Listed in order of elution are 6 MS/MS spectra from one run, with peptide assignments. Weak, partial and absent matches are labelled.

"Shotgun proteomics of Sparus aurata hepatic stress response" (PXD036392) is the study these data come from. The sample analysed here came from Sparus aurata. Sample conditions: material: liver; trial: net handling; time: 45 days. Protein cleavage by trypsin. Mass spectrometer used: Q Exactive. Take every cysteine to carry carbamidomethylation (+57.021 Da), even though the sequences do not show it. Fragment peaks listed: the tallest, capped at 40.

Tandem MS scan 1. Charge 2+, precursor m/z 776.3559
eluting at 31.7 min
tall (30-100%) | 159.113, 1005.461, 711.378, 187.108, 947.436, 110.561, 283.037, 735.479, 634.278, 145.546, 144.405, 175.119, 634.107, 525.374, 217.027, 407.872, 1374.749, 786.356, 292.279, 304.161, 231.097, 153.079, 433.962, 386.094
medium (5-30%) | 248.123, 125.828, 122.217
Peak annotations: none
Peptide matches: no reliable match

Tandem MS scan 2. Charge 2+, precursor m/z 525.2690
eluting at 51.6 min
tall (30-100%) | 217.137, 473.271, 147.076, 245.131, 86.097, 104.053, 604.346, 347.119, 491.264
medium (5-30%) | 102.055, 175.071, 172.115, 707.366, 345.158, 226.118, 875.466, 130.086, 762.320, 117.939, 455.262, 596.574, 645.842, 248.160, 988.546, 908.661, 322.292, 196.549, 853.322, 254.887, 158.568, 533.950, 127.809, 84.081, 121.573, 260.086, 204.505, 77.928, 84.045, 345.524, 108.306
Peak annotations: y4 = 491.264; y5 = 604.346; y8 = 875.466; b2 = 175.071; b4 = 347.119; y1-NH3 = 130.086; a2 = 147.076; int SGD = 260.086; int IAC = 345.158; immonium K-NH3 = 84.081; immonium L/I = 86.097
Peptide matches:
1) SSGDVIACLK [0.90]
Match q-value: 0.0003

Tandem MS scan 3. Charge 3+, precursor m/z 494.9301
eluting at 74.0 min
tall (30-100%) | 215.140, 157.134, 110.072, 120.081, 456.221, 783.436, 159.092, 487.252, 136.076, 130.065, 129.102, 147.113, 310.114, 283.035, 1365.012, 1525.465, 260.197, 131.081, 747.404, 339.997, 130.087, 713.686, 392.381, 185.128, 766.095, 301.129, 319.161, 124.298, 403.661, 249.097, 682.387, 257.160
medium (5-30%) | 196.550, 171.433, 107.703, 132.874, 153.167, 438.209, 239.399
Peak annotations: none
Peptide matches: unidentified

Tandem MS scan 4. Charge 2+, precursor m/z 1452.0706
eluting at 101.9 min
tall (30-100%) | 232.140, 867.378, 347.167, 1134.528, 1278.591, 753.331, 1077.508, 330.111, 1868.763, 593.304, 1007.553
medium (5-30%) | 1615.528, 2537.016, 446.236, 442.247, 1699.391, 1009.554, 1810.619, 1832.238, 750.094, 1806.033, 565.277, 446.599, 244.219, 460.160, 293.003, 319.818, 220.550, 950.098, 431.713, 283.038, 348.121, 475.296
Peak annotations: y2 = 232.140; y3 = 347.167; y4 = 446.236; y5 = 593.304; y6 = 753.331; y7 = 867.378; y9 = 1077.508; y10 = 1134.528; y12 = 1278.591; y18 = 1868.763; b3 = 348.121; b3-H2O = 330.111
Peptide matches:
1) DTMVCGGGGAESGCNGDSGGPLNCFVDGR [0.90]
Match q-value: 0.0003

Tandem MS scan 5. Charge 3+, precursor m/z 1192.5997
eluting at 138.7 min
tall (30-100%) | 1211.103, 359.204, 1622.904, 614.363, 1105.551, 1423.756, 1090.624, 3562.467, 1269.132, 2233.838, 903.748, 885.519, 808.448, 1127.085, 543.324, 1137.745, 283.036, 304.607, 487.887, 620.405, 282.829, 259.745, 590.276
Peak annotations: y3 = 359.204; y5 = 543.324; y6 = 614.363; y9 = 885.519; y15 = 1622.904; y20²⁺ = 1105.551; y22²⁺ = 1211.103
Peptide matches:
1) ETWQAALGALNPNPTDNCPLYLNHATVAALPSR [0.60]
2) something else [0.40]

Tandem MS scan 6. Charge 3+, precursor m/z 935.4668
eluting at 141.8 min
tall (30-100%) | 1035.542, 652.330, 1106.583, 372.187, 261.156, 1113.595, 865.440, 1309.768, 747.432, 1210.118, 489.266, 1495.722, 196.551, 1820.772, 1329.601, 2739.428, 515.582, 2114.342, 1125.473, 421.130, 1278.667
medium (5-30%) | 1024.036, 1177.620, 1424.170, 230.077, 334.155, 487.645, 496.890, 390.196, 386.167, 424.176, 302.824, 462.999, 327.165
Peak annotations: y2 = 261.156; y3 = 390.196; y4 = 489.266; y5 = 652.330; y7 = 865.440; y9 = 1035.542; y10 = 1106.583; y11 = 1177.620; y12 = 1278.667; y22²⁺ = 1210.118; b4 = 386.167; y3-H2O = 372.187; int DN = 230.077
Peptide matches:
1) GVDNPSCAEIRDVLTAAGLNVYVENK [0.90]
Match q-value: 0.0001